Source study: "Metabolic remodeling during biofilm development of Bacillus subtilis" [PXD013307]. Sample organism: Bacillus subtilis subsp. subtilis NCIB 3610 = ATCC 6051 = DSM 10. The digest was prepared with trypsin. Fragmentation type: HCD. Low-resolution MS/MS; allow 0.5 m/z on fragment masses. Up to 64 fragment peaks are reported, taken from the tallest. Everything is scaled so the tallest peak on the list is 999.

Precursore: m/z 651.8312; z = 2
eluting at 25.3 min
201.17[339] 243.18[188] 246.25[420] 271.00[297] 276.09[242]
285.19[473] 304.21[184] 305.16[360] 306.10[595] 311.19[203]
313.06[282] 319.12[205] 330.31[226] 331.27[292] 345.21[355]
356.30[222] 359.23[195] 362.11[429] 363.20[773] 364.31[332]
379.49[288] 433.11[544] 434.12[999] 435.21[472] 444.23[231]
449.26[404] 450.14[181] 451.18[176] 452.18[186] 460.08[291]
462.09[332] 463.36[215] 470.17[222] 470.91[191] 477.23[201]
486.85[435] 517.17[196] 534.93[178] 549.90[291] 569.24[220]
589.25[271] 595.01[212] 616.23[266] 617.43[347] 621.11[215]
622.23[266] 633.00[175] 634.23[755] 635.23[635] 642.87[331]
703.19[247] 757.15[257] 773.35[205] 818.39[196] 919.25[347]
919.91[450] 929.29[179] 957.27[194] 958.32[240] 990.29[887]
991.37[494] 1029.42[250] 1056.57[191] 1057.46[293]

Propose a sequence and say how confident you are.
#1 AGAIATDNEELAK: near certain

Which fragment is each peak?
990.29 (y9); 991.37 (y9 13C); 919.25 (y8); 642.87 (p-H2O²⁺); 331.27 (y3); 460.08 (y4); 313.06 (b4); 589.25 (y5); 616.23 (y12²⁺); 703.19 (y6); 818.39 (y7)

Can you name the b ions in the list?
b4.

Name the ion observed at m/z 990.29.
The ion observed at m/z 990.29 is y9. It represents the last 9 residues (ATDNEELAK), charge 1+.

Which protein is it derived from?
3-oxo-glucose-6-phosphate:glutamate aminotransferase (ntdA, O07566), residues 255 to 267.

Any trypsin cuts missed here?
Zero missed sites.